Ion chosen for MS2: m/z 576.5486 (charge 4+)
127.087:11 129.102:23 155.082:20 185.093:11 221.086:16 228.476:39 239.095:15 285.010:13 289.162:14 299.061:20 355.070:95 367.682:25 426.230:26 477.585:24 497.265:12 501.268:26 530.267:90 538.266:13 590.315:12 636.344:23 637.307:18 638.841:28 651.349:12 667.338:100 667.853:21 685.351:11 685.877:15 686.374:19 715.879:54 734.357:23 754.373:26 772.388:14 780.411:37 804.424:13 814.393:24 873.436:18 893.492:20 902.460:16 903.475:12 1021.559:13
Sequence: KPSSTPSSTPGPSAQIIHPSNGR (99%)
Modifications: none; Formula: C97H159N31O34; Calculated mass: 2302.1666 Da; Explained intensity: 54%; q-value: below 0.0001; Source protein: Lysine-specific demethylase 4D (KDM4D, Q6B0I6); Species: Homo sapiens; Observed mass: 2302.165 Da
Interpreted peaks: 667.338 y6, 530.267 y5, 715.879 y14++, 780.411 y7, 638.841 y12++, 754.373 b8-H2O, 501.268 b5, 426.230 y12+++, 477.585 y14+++, 155.082 int. PG, 893.492 y8, 873.436 b9, 772.388 b8, 538.266 int. PGPSAQ, 1021.559 y9, 590.315 y11++, 685.351 b7, 185.093 int. PS, 127.087 int. PG-CO

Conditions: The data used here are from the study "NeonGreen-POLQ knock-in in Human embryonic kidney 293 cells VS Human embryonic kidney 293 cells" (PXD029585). The sample comes from Homo sapiens. Sample details: strain: HEK-293T; material: nuclear extract; extract: mNeonGreen-Trap immunoprecipitation. The peptides result from digestion with trypsin. Acquisition: HCD on Orbitrap Exploris 480.